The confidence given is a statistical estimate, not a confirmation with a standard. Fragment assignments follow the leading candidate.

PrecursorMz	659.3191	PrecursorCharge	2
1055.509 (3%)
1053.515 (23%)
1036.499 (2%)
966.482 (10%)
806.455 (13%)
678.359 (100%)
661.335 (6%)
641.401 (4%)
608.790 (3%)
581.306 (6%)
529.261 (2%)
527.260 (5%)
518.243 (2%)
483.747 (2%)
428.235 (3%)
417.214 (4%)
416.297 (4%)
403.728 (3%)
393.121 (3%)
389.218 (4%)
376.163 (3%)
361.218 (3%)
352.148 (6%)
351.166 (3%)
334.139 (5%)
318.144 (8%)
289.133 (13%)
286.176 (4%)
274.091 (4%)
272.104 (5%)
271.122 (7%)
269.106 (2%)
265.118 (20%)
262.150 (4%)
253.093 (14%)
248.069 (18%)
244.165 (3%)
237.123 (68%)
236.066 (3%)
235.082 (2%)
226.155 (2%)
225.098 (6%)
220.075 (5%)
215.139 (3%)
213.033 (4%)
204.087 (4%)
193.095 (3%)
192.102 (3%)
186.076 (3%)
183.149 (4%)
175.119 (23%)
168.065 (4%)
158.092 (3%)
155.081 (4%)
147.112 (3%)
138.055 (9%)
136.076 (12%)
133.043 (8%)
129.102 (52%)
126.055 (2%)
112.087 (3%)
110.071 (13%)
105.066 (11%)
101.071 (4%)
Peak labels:
175.12,y1
262.15,y2
361.22,y3
581.31,y5
678.36,y6
806.46,y7
403.73,y7++
966.48,y8
483.75,y8++
1053.52,y9
527.26,y9++
608.79,y10++
265.12,b2
352.15,b3
158.09,y1-NH3
661.34,y6-NH3
1036.50,y9-NH3
334.14,b3-H2O
237.12,a2
155.08,PG internal
220.08,SC[Carbamidomethyl]-CO internal
226.16,KP internal
248.07,SC[Carbamidomethyl] internal
289.13,C[Carbamidomethyl]K internal
318.14,PGY internal
376.16,SC[Carbamidomethyl]K internal
417.21,PGYV internal
112.09,imm(R-NH3)
133.04,imm(C(cam))
136.08,imm(Y)
Call: TYSC[Carbamidomethyl]KPGYVSR
Chance of being right: 99%
Modified residues: carbamidomethylation on C4
Elemental formula: C57H88N16O18S
Share of listed intensity explained: 66%
Backbone bonds with an ion: 9 of 10
Protein match: Beta-2-glycoprotein 1 (APOH, P02749)
Residues: 48-58
Protein's organism: Homo sapiens
Cleavage: one end was not made by the enzyme
Stretches of unproven order: G7-Y8

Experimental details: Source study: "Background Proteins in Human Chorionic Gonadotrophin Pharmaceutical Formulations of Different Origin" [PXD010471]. The sample was sourced from Homo sapiens. Protease used: trypsin. Peptides were fragmented with HCD and the spectra were recorded on Q Exactive.